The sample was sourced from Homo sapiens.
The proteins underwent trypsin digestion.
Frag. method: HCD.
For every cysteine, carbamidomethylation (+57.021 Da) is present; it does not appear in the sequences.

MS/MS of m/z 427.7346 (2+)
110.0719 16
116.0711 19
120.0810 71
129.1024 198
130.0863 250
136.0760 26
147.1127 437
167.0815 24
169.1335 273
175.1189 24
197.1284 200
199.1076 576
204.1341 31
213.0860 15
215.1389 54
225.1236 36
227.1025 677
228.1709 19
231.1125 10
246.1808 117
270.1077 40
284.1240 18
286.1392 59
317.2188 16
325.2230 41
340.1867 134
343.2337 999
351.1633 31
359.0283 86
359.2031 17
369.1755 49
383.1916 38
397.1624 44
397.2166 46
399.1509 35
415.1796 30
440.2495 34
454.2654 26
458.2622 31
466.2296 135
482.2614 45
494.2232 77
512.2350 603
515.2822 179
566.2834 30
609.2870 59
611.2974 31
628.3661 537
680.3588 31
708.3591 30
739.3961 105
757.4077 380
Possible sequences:
1. PELGDPVK | 99%
Theoretical neutral mass: 853.4545 Da | Precursor mass error: +0.1 ppm | Bond coverage: 7 of 7 | Protein's organism: Homo sapiens | Residues the ladder does not order: none
Peaks accounted for:
147.11 y1
246.18 y2
343.23 y3
458.26 y4
515.28 y5
628.37 y6
757.41 y7
227.10 b2
340.19 b3
512.24 b5
609.29 b6
708.36 b7
129.10 y1-H2O
130.09 y1-NH3
228.17 y2-H2O
325.22 y3-H2O
440.25 y4-H2O
739.40 y7-H2O
494.22 b5-H2O
199.11 a2
680.36 a7
169.13 int. PV-CO
197.13 int. PV
213.09 int. DP
270.11 int. GDP
286.14 int. LGD
369.18 int. GDPV
383.19 int. LGDP
415.18 int. ELGD